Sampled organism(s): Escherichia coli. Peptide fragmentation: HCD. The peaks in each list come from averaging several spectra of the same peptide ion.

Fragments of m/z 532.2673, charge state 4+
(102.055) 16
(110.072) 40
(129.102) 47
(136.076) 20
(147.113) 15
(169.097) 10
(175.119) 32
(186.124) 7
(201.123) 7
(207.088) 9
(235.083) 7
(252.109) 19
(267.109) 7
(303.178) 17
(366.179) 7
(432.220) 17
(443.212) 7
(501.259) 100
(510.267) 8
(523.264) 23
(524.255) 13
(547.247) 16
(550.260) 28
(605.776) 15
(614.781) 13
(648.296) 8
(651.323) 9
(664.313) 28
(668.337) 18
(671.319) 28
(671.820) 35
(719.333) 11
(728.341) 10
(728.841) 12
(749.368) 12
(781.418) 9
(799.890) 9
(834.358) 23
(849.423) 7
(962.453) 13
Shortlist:
  ENGKVTGIVEHKDATDEQR, 99%
PTMs: none; Matched intensity: 53%; Protein: Bifunctional protein GlmU (glmU, P0ACC7); Protein positions: 145-163; Organism: Escherichia coli
Ion assignments:
- 102.055: a1
- 110.072: immonium H
- 175.119: y1
- 186.124: int(GK)
- 201.123: int(VT)
- 267.109: int(EH)
- 303.178: y2
- 366.179: int(VEH)
- 432.220: y3
- 443.212: y11+++
- 510.267: b5-H2O
- 547.247: y4
- 550.260: y9++
- 605.776: y10-H2O++
- 614.781: y10++
- 648.296: y5
- 651.323: b18+++
- 664.313: y11++
- 668.337: b7-H2O
- 719.333: y6
- 749.368: y13++
- 781.418: b8-H2O
- 799.890: y14++
- 834.358: y7
- 849.423: y15++
- 962.453: y8